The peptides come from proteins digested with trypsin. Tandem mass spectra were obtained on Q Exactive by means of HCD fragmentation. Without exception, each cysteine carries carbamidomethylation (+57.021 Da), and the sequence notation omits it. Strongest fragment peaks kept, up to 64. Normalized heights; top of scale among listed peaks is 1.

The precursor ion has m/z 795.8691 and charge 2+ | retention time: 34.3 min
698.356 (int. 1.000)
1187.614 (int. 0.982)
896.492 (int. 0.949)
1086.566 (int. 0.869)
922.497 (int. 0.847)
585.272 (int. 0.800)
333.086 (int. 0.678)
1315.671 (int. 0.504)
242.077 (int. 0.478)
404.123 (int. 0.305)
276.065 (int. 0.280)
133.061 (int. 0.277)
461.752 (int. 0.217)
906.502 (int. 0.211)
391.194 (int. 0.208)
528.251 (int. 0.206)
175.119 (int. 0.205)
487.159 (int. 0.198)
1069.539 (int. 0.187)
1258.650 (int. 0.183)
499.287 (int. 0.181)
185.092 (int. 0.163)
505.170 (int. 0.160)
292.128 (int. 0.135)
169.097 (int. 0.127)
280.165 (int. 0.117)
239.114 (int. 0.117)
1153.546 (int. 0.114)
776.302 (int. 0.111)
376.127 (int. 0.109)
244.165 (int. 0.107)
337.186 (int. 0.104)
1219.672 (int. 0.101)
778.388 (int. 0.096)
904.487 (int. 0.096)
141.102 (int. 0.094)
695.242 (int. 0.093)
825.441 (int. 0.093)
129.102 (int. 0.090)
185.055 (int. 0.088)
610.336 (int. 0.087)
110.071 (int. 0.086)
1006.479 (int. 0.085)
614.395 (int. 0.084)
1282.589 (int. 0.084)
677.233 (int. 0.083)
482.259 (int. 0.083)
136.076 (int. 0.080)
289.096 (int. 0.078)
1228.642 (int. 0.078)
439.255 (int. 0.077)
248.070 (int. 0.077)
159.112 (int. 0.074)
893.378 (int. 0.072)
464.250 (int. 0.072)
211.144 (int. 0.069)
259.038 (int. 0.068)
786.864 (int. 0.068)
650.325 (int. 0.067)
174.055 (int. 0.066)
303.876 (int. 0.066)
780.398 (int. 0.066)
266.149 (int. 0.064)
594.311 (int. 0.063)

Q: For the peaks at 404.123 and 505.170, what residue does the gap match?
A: The distance between the peaks is 101.047, which fits the residue mass of threonine (T), 101.048.

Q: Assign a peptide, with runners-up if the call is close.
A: DCGATW[+3.9949]VVLGHSER (probable, 90%)

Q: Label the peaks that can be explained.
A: 175.119 [y1], 391.194 [y3], 528.251 [y4], 585.272 [y5], 698.356 [y6], 896.492 [y8], 1086.566 [y9], 1187.614 [y10], 594.311 [y10^2], 1258.650 [y11], 1315.671 [y12], 276.065 [b2], 333.086 [b3], 404.123 [b4], 505.170 [b5], 695.242 [b6], 893.378 [b8], 780.398 [y7-NH3], 1069.539 [y9-NH3], 487.159 [b5-H2O], 677.233 [b6-H2O], 776.302 [b7-H2O], 248.070 [a2], 376.127 [a4], 786.864 [p-H2O^2], 289.096 [CGA internal], 292.128 [TW[+3.9949] internal], 110.071 [immonium H]

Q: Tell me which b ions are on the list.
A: b2, b3, b4, b5, b6 and b8.

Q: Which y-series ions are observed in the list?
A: y1, y3, y4, y5, y6, y8, y9, y10, y11 and y12.